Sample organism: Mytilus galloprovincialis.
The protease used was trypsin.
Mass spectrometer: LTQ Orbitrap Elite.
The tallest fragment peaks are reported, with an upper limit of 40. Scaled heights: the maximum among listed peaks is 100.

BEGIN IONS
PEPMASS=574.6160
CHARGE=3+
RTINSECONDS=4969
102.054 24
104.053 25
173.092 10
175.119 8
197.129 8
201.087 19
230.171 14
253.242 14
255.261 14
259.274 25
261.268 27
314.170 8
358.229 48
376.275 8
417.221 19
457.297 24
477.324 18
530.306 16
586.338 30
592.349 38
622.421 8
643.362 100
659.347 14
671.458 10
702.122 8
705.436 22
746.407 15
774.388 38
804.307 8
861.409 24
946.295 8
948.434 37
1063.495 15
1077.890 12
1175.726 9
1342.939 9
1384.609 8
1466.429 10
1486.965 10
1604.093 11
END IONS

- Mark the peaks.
  102.054 is imm(E), 104.053 is imm(M), 175.119 is y1, 230.171 is whole tag, 358.229 is b1, 417.221 is y3, 457.297 is b2, 530.306 is y4, 586.338 is b3, 643.362 is b4, 659.347 is y5, 861.409 is y7, 948.434 is y8, 1063.495 is b8

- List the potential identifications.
  1) [+229.1629]-QVEGMSSDELQNR, 99%

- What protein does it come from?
  Outer dynein arm-docking complex subunit 4 (MGAL_10B020476, A0A8B6DRX3), residues 326 to 338.

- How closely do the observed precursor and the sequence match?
  Calculation gives m/z 574.6157, hence an error of +0.5 ppm.

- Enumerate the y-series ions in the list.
  y1, y3, y4, y5, y7 and y8.

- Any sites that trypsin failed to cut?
  The peptide contains none.